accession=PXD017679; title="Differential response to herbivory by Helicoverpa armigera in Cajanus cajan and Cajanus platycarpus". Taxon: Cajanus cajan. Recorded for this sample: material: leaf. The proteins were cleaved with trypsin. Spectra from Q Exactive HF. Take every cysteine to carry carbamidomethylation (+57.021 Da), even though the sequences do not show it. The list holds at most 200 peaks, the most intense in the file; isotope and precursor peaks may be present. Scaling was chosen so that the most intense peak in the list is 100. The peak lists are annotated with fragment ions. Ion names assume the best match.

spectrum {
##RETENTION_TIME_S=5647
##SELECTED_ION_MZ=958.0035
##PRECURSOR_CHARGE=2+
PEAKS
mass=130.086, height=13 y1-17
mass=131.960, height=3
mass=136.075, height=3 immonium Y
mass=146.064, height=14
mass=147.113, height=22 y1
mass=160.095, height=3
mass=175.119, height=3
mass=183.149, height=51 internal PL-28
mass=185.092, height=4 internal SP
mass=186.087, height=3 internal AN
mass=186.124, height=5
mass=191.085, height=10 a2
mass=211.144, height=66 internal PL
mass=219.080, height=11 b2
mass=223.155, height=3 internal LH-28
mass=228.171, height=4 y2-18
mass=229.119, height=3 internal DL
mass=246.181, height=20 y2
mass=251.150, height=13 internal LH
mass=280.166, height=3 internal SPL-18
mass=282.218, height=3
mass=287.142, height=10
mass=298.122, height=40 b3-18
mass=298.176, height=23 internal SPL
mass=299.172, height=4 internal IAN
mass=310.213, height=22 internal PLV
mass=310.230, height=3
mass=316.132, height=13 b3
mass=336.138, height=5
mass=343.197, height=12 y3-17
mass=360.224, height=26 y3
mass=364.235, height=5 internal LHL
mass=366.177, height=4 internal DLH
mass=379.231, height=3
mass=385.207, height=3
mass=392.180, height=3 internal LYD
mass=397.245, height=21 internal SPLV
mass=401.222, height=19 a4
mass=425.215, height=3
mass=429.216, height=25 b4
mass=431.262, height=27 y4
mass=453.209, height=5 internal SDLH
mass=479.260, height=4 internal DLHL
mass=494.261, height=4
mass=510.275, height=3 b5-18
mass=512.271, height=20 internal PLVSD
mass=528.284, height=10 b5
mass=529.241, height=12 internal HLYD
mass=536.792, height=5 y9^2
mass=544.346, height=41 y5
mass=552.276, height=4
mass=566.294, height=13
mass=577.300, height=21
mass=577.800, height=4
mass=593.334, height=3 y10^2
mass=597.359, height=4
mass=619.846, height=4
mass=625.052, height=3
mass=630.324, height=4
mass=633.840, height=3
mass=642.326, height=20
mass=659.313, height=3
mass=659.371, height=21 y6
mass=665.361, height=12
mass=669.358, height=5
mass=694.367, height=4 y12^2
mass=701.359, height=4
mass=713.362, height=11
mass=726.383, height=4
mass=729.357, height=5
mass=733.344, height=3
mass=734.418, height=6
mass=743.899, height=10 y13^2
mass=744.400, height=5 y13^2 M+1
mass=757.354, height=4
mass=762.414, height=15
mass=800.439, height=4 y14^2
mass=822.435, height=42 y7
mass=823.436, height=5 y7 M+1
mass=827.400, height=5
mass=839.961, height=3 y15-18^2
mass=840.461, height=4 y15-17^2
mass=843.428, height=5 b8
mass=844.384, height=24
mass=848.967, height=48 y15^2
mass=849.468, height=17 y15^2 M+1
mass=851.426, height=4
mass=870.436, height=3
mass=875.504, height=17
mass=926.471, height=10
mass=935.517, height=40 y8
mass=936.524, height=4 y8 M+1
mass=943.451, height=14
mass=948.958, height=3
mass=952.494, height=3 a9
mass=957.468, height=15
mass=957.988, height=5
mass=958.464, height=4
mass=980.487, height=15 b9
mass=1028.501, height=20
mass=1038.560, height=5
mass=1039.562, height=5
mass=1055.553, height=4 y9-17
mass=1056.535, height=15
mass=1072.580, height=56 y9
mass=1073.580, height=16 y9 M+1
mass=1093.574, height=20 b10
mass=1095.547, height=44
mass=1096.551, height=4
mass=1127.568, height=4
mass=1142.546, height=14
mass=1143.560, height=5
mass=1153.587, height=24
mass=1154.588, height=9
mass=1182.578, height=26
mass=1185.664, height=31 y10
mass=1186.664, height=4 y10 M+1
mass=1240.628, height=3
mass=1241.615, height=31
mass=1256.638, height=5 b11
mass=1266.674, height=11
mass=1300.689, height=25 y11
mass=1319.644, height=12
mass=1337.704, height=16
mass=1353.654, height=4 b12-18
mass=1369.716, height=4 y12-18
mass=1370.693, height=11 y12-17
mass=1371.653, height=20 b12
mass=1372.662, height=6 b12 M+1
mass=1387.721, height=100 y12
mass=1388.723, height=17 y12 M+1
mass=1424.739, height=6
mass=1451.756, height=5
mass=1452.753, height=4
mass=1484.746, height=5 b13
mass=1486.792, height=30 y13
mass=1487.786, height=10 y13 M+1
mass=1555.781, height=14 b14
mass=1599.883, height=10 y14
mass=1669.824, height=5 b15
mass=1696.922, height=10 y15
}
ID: MSPLVSDLHLYDIANVK, confident
Mods: none; Chemical formula: C86H139N21O26S; Precursor error: +0.2 ppm; Intensity explained: 68%; Organism: Cajanus cajan; Neutral mass: 1913.992 Da; Order not shown by the fragments: M1-S2